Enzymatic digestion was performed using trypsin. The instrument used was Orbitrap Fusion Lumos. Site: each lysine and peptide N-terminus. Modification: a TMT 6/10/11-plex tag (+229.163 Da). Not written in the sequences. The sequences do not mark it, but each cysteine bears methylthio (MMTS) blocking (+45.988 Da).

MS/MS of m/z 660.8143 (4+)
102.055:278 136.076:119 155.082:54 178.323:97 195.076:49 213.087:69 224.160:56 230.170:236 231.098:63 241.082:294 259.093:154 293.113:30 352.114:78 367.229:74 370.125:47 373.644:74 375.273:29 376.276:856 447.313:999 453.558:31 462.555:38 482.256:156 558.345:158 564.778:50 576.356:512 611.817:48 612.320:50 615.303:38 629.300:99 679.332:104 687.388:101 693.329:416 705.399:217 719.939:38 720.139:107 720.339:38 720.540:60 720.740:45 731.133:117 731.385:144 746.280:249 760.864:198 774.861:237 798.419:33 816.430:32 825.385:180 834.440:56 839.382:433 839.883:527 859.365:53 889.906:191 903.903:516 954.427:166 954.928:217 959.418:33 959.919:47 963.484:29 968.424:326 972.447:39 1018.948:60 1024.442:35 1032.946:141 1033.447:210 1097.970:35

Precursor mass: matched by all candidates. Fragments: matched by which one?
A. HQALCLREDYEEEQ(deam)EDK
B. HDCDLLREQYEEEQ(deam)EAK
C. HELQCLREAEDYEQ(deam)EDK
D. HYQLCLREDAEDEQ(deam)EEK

Option B, HDCDLLREQYEEEQ(deam)EAK. b and y ions matched in the spectrum: 2 for A, 23 for B, 2 for C and 2 for D.

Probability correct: 99%
Assignments: 447.313 y2; 376.276 y1; 839.883 b11(2+) isotope; 903.903 b12(2+); 576.356 y3; 839.382 b11(2+); 693.329 b9(2+); 968.424 b13(2+); 241.082 int. EE-H2O; 102.055 imm. E; 746.280 b4; 774.861 b10(2+); 230.170 cleaved tag; 705.399 y4; 1033.447 b14(2+) isotope; 558.345 y3-H2O; 482.256 b2; 259.093 int. EE; 1032.946 b14(2+); 136.076 imm. Y; 687.388 y4-H2O; 629.300 b8(2+); 367.229 b1; 373.644 b4(2+); 231.098 int. EE-CO; 224.160 y2(2+); 834.440 y5; 859.365 b5; 564.778 b7(2+); 959.919 b13-NH3(2+); 972.447 b6; 720.339 y15(3+); 462.555 b9(3+); 1024.442 b14-NH3(2+); 959.418 b13-H2O(2+); 816.430 y5-H2O; 293.113 int. YE; 963.484 y6